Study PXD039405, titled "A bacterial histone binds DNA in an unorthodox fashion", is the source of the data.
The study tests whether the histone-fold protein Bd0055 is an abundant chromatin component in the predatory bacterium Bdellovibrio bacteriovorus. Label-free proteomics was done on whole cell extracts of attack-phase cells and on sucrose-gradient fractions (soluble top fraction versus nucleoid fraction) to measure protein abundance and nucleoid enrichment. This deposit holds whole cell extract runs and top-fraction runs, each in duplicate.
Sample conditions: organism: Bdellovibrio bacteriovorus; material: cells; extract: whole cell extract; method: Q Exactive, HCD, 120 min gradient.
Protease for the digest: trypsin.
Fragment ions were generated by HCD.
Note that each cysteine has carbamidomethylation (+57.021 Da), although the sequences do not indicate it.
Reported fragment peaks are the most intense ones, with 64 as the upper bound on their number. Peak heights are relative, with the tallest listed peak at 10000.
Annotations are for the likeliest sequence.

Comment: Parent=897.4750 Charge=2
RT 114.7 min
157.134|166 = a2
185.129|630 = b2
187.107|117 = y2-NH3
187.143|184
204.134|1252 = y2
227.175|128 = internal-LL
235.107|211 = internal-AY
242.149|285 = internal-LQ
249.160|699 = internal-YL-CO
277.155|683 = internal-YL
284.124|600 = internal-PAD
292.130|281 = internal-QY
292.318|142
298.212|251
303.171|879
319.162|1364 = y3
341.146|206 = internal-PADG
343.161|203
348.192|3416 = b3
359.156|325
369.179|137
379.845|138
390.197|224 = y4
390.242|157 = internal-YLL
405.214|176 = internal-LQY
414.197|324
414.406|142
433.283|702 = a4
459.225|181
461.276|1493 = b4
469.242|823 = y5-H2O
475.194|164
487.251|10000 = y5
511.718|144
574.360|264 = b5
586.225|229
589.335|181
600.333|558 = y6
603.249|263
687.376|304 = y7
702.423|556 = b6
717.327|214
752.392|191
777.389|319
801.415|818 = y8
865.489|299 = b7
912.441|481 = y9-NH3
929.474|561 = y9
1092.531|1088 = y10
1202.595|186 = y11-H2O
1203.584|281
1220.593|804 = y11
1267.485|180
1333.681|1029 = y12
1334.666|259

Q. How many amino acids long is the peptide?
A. 16 amino acid residues.

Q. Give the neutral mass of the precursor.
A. With 1.00728 as the proton mass, (m/z − 1.00728) × 2 = 1792.935 Da.

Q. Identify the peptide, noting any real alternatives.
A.
  LAYLLQYQNSIPADGK, 99%

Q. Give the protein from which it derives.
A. DUF481 domain-containing protein (B9G79_17480, A0A1Z3NCQ4, Bdellovibrio bacteriovorus), residues 207 to 222.

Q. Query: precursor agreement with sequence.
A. m/z (calc) = 897.4753; error = -0.3 ppm.

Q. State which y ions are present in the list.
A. y2, y3, y4, y5, y6, y7, y8, y9, y10, y11 and y12.

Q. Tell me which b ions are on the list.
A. b2, b3, b4, b5, b6 and b7.